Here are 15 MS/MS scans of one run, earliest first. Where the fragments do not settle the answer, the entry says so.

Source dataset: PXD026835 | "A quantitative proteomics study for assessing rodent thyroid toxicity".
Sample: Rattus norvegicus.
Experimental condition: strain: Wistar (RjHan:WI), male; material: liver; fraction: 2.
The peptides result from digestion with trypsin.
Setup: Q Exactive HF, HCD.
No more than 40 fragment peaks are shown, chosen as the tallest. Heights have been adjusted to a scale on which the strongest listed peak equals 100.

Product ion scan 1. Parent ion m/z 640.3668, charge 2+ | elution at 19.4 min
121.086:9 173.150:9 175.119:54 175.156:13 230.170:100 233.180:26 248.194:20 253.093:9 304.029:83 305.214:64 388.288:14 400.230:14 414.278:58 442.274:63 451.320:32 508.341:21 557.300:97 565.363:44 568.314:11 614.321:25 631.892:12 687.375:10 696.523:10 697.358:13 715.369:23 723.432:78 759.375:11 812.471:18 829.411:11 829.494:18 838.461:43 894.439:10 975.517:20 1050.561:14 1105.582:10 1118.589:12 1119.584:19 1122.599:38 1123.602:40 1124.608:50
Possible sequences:
* [TMTpro]-HN[Deamidated]GTGGK[TMTpro]	0.99
Error: +1.0 ppm
Share of listed intensity explained: 47%
Bonds covered: 6 of 6
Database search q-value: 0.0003
Neutral mass: 1278.719 Da
Fragment annotation:
- intact tag, 305.214
- a1, 414.278
- b1, 442.274
- y1, 451.320
- y2, 508.341
- b2, 557.300
- y3, 565.363
- b3, 614.321
- a4, 687.375
- b4-H2O, 697.358
- b4, 715.369
- y5, 723.432
- b6, 829.411
- y6, 838.461

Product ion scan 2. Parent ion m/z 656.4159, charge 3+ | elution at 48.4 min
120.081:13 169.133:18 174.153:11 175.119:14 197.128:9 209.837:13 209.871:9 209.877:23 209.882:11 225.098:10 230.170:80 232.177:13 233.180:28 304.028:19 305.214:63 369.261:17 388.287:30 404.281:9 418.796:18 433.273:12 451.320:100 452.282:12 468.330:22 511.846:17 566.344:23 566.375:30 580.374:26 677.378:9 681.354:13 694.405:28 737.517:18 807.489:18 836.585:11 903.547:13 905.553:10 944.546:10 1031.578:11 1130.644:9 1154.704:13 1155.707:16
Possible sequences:
* [TMTpro]-K[TMTpro]VVSHLQDK[TMTpro] selected as M+1	0.99
Share of listed intensity explained: 49%
Bonds covered: 8 of 8
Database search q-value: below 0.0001
Neutral mass: 1966.226 Da (M+1 peak)
Fragment annotation:
- int. SH, 225.098
- intact tag, 305.214
- b1 2+, 369.261
- b2 2+, 418.796
- y1, 451.320
- b3 2+, 468.330
- b4 2+, 511.846
- y2, 566.344
- b5 2+, 580.374
- y3-NH3, 677.378
- y3, 694.405
- b1, 737.517
- y4, 807.489
- b2, 836.585
- y5, 944.546
- y6, 1031.578
- y7, 1130.644

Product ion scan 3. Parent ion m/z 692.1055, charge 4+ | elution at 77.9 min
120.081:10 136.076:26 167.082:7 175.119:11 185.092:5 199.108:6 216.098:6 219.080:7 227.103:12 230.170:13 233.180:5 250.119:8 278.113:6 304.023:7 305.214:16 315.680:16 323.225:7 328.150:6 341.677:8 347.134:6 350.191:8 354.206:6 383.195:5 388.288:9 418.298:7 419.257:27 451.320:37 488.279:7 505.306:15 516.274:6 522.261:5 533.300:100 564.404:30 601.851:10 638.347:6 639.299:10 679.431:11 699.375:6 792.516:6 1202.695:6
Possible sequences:
* [TMTpro]-NNPC[Carbamidomethyl]TNYSMLPETM[Oxidation]IDLK[TMTpro]	0.45
* [TMTpro]-NNPC[Carbamidomethyl]TNYSM[Oxidation]LPETMIDLK[TMTpro]	0.35
* something else	0.20
Neutral mass: 2764.393 Da
Fragment annotation under the best match:
- immonium Y, 136.076
- int. PE-CO, 199.108
- int. TN, 216.098
- int. SM, 219.080
- int. PE, 227.103
- int. NY-CO, 250.119
- int. NY, 278.113
- intact tag, 305.214
- int. PET, 328.150
- b1, 419.257
- y1, 451.320
- a2, 505.306
- b2-NH3, 516.274
- b2, 533.300
- y2, 564.404
- y3, 679.431
- y4, 792.516
- y8-CH4SO, 1202.695

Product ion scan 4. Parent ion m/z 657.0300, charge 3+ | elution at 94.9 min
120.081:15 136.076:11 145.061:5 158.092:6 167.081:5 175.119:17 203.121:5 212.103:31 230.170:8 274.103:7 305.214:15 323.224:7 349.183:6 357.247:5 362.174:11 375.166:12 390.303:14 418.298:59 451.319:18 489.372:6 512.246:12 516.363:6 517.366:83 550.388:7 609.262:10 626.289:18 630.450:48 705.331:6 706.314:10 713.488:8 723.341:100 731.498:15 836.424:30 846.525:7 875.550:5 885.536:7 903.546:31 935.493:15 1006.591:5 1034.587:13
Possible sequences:
* [TMTpro]-LVITN[Deamidated]GMVIPNYSSR	0.99
Error: +0.3 ppm
Share of listed intensity explained: 88%
Bonds covered: 13 of 14
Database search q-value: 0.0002
Neutral mass: 1968.068 Da
Fragment annotation:
- immonium Y, 136.076
- y1-NH3, 158.092
- y1, 175.119
- int. PN, 212.103
- int. TN[Deamidated]G, 274.103
- intact tag, 305.214
- y3, 349.183
- y6 2+, 362.174
- int. PNY, 375.166
- a1, 390.303
- b1, 418.298
- a2, 489.372
- y4, 512.246
- b2, 517.366
- y5-NH3, 609.262
- y5, 626.289
- b3, 630.450
- y6-H2O, 705.331
- y6-NH3, 706.314
- b4-H2O, 713.488
- y6, 723.341
- b4, 731.498
- y7, 836.424
- b5, 846.525
- a6, 875.550
- b6-H2O, 885.536
- b6, 903.546
- y8, 935.493
- a7, 1006.591
- b7, 1034.587

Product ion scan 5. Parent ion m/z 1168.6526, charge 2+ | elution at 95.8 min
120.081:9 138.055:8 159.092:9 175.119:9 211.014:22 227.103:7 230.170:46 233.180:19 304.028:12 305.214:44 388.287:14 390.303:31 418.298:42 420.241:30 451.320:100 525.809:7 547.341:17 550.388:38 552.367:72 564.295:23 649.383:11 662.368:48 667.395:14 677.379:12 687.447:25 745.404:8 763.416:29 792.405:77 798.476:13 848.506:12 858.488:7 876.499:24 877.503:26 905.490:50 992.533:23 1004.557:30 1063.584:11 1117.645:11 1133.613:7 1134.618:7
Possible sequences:
* [TMTpro]-DGSIDLVINLPNNN[Deamidated]TK[TMTpro]	0.95
Error: +1.1 ppm
Share of listed intensity explained: 49%
Bonds covered: 11 of 15
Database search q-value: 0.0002
Neutral mass: 2335.291 Da
Fragment annotation:
- intact tag, 305.214
- b1, 420.241
- y1, 451.320
- y2, 552.367
- b3, 564.295
- y3-H2O, 649.383
- y3, 667.395
- b4, 677.379
- b5, 792.405
- b6, 905.490
- y6, 992.533
- b7, 1004.557
- b8, 1117.645

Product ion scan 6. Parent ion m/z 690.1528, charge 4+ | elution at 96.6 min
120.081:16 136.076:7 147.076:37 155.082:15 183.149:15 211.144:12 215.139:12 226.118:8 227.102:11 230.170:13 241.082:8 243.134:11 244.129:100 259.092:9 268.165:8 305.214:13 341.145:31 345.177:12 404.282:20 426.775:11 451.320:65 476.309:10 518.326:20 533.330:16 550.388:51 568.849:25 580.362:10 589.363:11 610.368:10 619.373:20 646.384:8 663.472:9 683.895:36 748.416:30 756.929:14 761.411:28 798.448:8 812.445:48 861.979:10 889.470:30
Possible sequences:
* [TMTpro]-K[TMTpro]DVNATEEQVLEEIVK[TMTpro] selected as M+1	0.99
Share of listed intensity explained: 48%
Bonds covered: 12 of 15
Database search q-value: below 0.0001
Neutral mass: 2756.582 Da (M+1 peak)
Fragment annotation:
- int. LE-CO, 215.139
- int. EE-H2O, 241.082
- int. LE, 243.134
- int. EE, 259.092
- intact tag, 305.214
- b2 2+, 426.775
- y1, 451.320
- b3 2+, 476.309
- b4 2+, 533.330
- y2, 550.388
- b5 2+, 568.849
- b6-H2O 2+, 610.368
- b6 2+, 619.373
- y3, 663.472
- b7 2+, 683.895
- b8 2+, 748.416
- b9 2+, 812.445
- b10 2+, 861.979

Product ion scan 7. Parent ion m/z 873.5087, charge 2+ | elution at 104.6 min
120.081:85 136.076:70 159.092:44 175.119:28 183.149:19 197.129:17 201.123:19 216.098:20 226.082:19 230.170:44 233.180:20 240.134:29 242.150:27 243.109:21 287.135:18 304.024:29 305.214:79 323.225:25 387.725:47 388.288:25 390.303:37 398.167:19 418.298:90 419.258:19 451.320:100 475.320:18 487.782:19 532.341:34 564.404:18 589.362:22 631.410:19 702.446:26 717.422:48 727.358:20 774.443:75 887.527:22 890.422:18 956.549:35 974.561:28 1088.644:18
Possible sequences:
* [TMTpro]-IGGGQGISLIIQNTA	0.99
Error: +1.2 ppm
Share of listed intensity explained: 38%
Bonds covered: 8 of 14
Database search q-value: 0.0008
Neutral mass: 1745.003 Da
Fragment annotation:
- int. GGQ, 243.109
- y3-H2O, 287.135
- intact tag, 305.214
- a1, 390.303
- b1, 418.298
- b2, 475.320
- b3, 532.341
- b4, 589.362
- b5, 717.422
- b6, 774.443
- b7, 887.527
- b8-H2O, 956.549
- b8, 974.561

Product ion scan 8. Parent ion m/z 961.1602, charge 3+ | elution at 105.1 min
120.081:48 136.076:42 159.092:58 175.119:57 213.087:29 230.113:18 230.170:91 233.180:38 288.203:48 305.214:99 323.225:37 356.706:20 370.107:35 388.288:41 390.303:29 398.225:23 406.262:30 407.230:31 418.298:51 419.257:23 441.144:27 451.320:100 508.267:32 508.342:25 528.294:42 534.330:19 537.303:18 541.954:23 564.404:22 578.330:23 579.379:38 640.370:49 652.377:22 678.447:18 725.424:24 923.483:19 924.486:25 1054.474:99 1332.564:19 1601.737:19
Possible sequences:
* [TMTpro]-NVGHTLEVEEALLC[Carbamidomethyl]LDGAGPPDLR selected as M+2	0.65
* something else	0.35
Neutral mass: 2880.459 Da (M+2 peak)
Fragment annotation:
- y1, 175.119
- y2, 288.203
- intact tag, 305.214
- b4 2+, 356.706
- b5-H2O 2+, 398.225
- b5 2+, 407.230
- b1, 419.257
- b7 2+, 528.294

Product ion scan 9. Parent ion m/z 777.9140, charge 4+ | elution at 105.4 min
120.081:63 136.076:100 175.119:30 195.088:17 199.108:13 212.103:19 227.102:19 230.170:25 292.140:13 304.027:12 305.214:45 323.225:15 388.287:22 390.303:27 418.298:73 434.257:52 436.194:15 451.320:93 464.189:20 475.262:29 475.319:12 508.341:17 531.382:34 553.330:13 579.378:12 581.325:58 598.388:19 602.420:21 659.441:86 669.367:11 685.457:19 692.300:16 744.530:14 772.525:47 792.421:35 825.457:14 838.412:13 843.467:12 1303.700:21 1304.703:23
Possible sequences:
* [TMTpro]-ILAGLYNPGDGHIDPYSLTM[Oxidation]ALATGAR selected as M+1	0.85
* something else	0.15
Share of listed intensity explained: 48%
Bonds covered: 7 of 26
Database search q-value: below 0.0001
Neutral mass: 3107.627 Da (M+1 peak)
Fragment annotation:
- immonium Y, 136.076
- y1, 175.119
- intact tag, 305.214
- a1, 390.303
- b1, 418.298
- int. PGDGH, 464.189
- y5, 475.262
- b2, 531.382
- b3, 602.420
- b4, 659.441
- a5, 744.530
- b5, 772.525
- y9-CH4SO, 843.467
- y13-CH4SO, 1303.700
- y13-CH4SO M+1, 1304.703

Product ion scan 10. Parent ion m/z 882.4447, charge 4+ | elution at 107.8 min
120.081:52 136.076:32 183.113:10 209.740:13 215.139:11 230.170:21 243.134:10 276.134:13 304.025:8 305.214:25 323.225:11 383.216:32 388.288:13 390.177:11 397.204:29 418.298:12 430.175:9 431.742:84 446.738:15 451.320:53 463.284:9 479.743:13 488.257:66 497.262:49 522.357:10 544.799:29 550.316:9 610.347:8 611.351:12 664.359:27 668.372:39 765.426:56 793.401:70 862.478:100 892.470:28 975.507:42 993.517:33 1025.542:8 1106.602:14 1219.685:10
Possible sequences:
* [TMTpro]-GTSNEVTLLELGC[Carbamidomethyl]GTGANFQFYPPGC[Carbamidomethyl]K[TMTpro] selected as M+1	0.45
* [TMTpro]-GTSNEVTLLELGC[Carbamidomethyl]GTGAN[Deamidated]FQFYPPGC[Carbamidomethyl]K[TMTpro]	0.40
* [TMTpro]-GTSNEVTLLELGC[Carbamidomethyl]GTGANFQ[Deamidated]FYPPGC[Carbamidomethyl]K[TMTpro]	0.10
Neutral mass: 3525.750 Da (M+1 peak)
Fragment annotation under the best match:
- immonium F, 120.081
- immonium Y, 136.076
- int. TL, 215.139
- int. LE, 243.134
- int. FQ, 276.134
- intact tag, 305.214
- y4 2+, 383.216
- int. NFQ, 390.177
- y5 2+, 431.742
- y1, 451.320
- b2, 463.284
- b3, 550.316
- y2, 611.351
- b4, 664.359
- y3, 668.372
- y4, 765.426
- b5, 793.401
- y5, 862.478
- b6, 892.470
- b7-H2O, 975.507
- b7, 993.517
- y6, 1025.542
- b8, 1106.602
- b9, 1219.685

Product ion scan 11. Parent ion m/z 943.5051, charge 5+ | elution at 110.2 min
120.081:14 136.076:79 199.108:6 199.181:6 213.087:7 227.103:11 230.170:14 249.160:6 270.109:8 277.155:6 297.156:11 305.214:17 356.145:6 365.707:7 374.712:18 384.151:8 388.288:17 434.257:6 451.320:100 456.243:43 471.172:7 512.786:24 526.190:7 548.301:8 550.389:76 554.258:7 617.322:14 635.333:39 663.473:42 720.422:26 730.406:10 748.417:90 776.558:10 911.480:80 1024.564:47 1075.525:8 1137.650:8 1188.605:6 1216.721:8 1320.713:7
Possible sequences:
* [TMTpro]-ENSIYLIGGSIPEEDDGK[TMTpro]LYNTC[Carbamidomethyl]AVFGPDGNLLVK[TMTpro] selected as M+3	0.90
Share of listed intensity explained: 82%
Bonds covered: 12 of 34
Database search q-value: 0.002
Neutral mass: 4712.489 Da (M+3 peak)
Fragment annotation:
- immonium F, 120.081
- immonium Y, 136.076
- int. PE-CO, 199.108
- int. PD, 213.087
- int. PE, 227.103
- int. IY-CO, 249.160
- int. GPD, 270.109
- int. IY, 277.155
- intact tag, 305.214
- int. PEE, 356.145
- int. PDGN, 384.151
- b1, 434.257
- y1, 451.320
- int. PEED, 471.172
- b2, 548.301
- y2, 550.389
- b3-H2O, 617.322
- b3, 635.333
- y3, 663.473
- a4, 720.422
- b4-H2O, 730.406
- b4, 748.417
- y4, 776.558
- b5, 911.480
- b6, 1024.564
- b7, 1137.650
- y9, 1216.721
- b10-H2O, 1320.713

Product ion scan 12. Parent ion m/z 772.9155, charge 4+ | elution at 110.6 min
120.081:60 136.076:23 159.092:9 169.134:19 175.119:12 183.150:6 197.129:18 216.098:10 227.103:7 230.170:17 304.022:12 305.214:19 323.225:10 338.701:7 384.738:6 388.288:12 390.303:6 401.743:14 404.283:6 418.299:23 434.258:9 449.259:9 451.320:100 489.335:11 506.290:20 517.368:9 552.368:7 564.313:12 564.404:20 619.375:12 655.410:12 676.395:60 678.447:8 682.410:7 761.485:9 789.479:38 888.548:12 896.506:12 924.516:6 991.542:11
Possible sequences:
* [TMTpro]-SNIGIVSQEPVLFDC[Carbamidomethyl]SIMDNIK[TMTpro] selected as M+1	0.90
Share of listed intensity explained: 61%
Bonds covered: 9 of 21
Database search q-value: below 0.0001
Neutral mass: 3087.633 Da (M+1 peak)
Fragment annotation:
- immonium F, 120.081
- int. PV-CO, 169.134
- int. PV, 197.129
- int. SQ, 216.098
- int. EP, 227.103
- intact tag, 305.214
- y1, 451.320
- b2, 506.290
- y2, 564.404
- b3, 619.375
- b4, 676.395
- y3, 678.447
- a5, 761.485
- b5, 789.479
- b6, 888.548
- y5, 924.516

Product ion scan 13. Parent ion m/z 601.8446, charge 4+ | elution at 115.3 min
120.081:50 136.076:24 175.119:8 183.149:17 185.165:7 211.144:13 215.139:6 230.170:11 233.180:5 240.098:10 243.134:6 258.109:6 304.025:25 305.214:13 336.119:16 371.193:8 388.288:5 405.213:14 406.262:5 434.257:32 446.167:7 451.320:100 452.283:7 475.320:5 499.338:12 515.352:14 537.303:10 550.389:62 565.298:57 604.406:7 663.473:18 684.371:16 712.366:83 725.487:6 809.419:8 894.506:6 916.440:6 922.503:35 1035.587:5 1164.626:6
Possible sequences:
* [TMTpro]-EMFPIIEQYGDILVK[TMTpro] selected as M+1	0.99
Share of listed intensity explained: 81%
Bonds covered: 10 of 14
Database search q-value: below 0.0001
Neutral mass: 2403.349 Da (M+1 peak)
Fragment annotation:
- immonium F, 120.081
- immonium Y, 136.076
- int. PI-CO, 183.149
- int. PI, 211.144
- int. IE-CO, 215.139
- int. EQ-H2O, 240.098
- int. IE, 243.134
- int. EQ, 258.109
- intact tag, 305.214
- int. YGD, 336.119
- int. IEQ, 371.193
- a1, 406.262
- b1, 434.257
- y1, 451.320
- a2, 537.303
- y2, 550.389
- b2, 565.298
- y3, 663.473
- a3, 684.371
- b3, 712.366
- b4, 809.419
- a5, 894.506
- b5, 922.503
- b6, 1035.587
- b7, 1164.626

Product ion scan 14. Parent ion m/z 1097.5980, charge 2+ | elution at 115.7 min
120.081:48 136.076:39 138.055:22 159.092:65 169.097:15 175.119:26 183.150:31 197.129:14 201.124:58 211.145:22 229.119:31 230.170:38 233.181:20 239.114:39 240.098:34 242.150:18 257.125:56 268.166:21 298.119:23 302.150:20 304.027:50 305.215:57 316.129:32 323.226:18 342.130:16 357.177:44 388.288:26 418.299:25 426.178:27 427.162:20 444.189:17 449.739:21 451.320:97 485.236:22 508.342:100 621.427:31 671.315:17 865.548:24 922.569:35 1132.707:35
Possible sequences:
* DIQQWEYVPLGPFLGK[TMTpro]	0.99
Error: +0.9 ppm
Share of listed intensity explained: 73%
Bonds covered: 10 of 15
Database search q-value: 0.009
Neutral mass: 2193.181 Da
Fragment annotation:
- immonium F, 120.081
- immonium Y, 136.076
- immonium W, 159.092
- int. PL-CO, 183.150
- int. VP, 197.129
- a2, 201.124
- int. PL, 211.145
- b2, 229.119
- int. IQ, 242.150
- int. QQ, 257.125
- int. PLG, 268.166
- int. WE-H2O, 298.119
- int. GPF, 302.150
- intact tag, 305.215
- int. WE, 316.129
- b3, 357.177
- int. QWE-H2O, 426.178
- int. QWE, 444.189
- y1, 451.320
- b4, 485.236
- y2, 508.342
- y3, 621.427
- b5, 671.315
- y5, 865.548
- y6, 922.569
- y8, 1132.707

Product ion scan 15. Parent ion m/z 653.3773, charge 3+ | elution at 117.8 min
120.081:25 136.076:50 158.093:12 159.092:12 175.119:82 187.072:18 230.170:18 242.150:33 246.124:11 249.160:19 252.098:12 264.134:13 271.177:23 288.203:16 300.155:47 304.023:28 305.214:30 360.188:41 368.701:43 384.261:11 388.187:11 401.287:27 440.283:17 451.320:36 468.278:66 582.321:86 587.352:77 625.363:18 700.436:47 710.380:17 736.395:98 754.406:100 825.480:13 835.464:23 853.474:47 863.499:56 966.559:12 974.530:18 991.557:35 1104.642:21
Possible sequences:
* [TMTpro]-YNATVIQYIGELLR selected as M+1	0.99
Share of listed intensity explained: 79%
Bonds covered: 11 of 13
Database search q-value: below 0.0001
Neutral mass: 1957.110 Da (M+1 peak)
Fragment annotation:
- immonium Y, 136.076
- y1-NH3, 158.093
- y1, 175.119
- int. GE, 187.072
- int. IQ, 242.150
- y2-NH3, 271.177
- y2, 288.203
- int. IGE, 300.155
- intact tag, 305.214
- y3-NH3, 384.261
- y3, 401.287
- a1, 440.283
- b1, 468.278
- b2, 582.321
- y5, 587.352
- a3, 625.363
- y6, 700.436
- b4-H2O, 736.395
- b4, 754.406
- a5, 825.480
- b5-H2O, 835.464
- b5, 853.474
- y7, 863.499
- b6, 966.559
- y8-NH3, 974.530
- y8, 991.557
- y9, 1104.642